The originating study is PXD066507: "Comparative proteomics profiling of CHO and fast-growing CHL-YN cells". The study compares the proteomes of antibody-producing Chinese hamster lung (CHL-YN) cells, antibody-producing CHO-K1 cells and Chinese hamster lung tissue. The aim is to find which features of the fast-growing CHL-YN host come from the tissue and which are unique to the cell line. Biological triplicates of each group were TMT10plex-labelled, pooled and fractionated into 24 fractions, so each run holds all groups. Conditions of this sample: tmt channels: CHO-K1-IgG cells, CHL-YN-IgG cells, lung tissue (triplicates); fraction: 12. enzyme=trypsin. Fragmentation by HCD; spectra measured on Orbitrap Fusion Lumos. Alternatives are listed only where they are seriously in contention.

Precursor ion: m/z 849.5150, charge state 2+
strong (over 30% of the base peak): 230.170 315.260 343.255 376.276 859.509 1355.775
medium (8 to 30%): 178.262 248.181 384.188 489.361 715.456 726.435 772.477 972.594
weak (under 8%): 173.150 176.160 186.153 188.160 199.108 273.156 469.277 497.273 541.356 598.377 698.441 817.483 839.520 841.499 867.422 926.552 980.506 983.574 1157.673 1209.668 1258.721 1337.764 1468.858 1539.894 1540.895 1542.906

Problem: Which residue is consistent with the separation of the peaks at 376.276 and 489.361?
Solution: The step is 113.085; leucine or isoleucine (L/I) has residue mass 113.084 and matches it.

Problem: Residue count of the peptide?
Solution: 12 residues.

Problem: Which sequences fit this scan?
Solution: [+229.1629]-LPTGQLSGPEIK[+229.1629] (almost certain, 99%)

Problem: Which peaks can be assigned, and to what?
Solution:
whole tag 230.170
b1 343.255
a1 315.260
y11 1355.775
y6 859.509
y1 376.276
y5 772.477
y4 715.456
y2 489.361
b5 726.435
y7 972.594
internal PTGQ 384.188
b6 839.520
y9 1157.673
b10 1209.668
b7 926.552
b8 983.574
a5 698.441
y10 1258.721
y11-H2O 1337.764
internal PTGQL 497.273
b4 598.377
b3 541.356
internal PT 199.108
y6-H2O 841.499

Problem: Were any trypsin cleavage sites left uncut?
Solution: No, none.